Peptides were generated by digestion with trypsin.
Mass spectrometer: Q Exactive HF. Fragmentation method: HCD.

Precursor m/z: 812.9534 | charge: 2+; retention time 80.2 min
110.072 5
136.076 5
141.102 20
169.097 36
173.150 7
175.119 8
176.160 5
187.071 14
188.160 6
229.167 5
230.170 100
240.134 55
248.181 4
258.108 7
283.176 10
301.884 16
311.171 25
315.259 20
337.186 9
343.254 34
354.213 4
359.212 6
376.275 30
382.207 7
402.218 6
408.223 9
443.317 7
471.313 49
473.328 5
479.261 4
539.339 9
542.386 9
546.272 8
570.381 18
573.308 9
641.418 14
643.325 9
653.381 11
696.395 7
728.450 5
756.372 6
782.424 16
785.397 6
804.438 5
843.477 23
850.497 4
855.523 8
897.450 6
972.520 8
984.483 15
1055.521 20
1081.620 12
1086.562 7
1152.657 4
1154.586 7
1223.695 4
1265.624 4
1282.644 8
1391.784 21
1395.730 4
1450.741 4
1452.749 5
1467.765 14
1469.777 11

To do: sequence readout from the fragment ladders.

Charge 2+ and m/z 812.9534 put the neutral mass of the precursor at 1623.892 Da.

The y ions, taken from the C-terminus, build up from water plus a proton (19.018):
y1 376.275: +357.257 = K(+229.16)
y2 539.339: +163.064 = Y
y3 653.381: +114.042 = N
y4 782.424: +129.043 = E
y5 897.450: +115.026 = D
y6 984.483: +87.033 = S
y7 1055.521: +71.038 = A
y8 1154.586: +99.065 = V
y9 1282.644: +128.058 = Q
From: last y ion; to: whole peptide (MH+); difference: 342.26 = L/I with the terminal +229.16

Reading from the N-terminal end, the b series starts at a proton (1.007):
b1 343.254: +342.247 = L/I with the terminal +229.16
b2 471.313: +128.059 = Q
b3 570.381: +99.068 = V
b4 641.418: +71.037 = A
b5 728.450: +87.032 = S
b6 843.477: +115.027 = D
b7 972.520: +129.043 = E
b8 1086.562: +114.042 = N
Remainder from the last b ion to MH+ minus water: 520.33 = a gap that could be K(+229.16) + Y

It matches [TMT6plex]-LQVASDENYK[TMT6plex], which is 1623.887 Da by calculation. Note that the steps do not separate L from I.

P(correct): 99%
Labelled peaks: Imm-Y at 136.076, tag ion at 230.170, a(1) at 315.259, b(1) at 343.254, y(1) at 376.275, a(2) at 443.317, b(2) at 471.313, y(2) at 539.339, a(3) at 542.386, b(3) at 570.381, b(4) at 641.418, y(3) at 653.381, b(5) at 728.450, y(4) at 782.424, parent-17^2+ at 804.438, b(6) at 843.477, y(5) at 897.450, b(7) at 972.520, y(6) at 984.483, y(7) at 1055.521, b(8) at 1086.562, y(8) at 1154.586, y(9)-17 at 1265.624, y(9) at 1282.644